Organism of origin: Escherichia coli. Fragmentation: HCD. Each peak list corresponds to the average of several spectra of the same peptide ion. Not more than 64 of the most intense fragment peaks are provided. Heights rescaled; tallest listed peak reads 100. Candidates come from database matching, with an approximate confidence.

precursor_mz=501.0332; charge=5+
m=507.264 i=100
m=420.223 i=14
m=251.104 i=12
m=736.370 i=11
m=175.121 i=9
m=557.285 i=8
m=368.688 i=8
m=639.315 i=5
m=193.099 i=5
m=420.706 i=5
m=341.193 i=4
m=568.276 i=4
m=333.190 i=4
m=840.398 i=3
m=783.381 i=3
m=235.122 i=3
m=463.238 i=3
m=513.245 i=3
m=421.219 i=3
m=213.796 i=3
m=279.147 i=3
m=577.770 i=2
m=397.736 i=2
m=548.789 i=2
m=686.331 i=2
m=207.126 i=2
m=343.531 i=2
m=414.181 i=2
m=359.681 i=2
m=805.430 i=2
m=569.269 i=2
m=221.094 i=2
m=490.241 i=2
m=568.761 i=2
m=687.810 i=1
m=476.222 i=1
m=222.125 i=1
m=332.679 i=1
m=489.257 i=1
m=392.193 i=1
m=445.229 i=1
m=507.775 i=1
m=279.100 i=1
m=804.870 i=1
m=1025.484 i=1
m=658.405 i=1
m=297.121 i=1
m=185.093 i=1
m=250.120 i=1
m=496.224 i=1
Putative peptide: M[Oxidation]CGLVM[Oxidation]LLPHGYEGQGPEHSSAR
Probability: 0.98
Calculated mass: 2500.1297 Da
Bonds covered: 11 of 22
Protein's organism: Escherichia coli
Ions assigned:
ion	m/z
y1	175.121
y5++	279.147
y3	333.190
y7++	392.193
y4	420.223
y8++	420.706
y4 isotope	421.219
y9-NH3++	476.222
y10++	513.245
y5	557.285
y11-H2O++	568.761
y11-H2O++ isotope	569.269
y11++	577.770
y6	686.331
y13++	687.810
y7	783.381
y15++	804.870
y8	840.398
y10	1025.484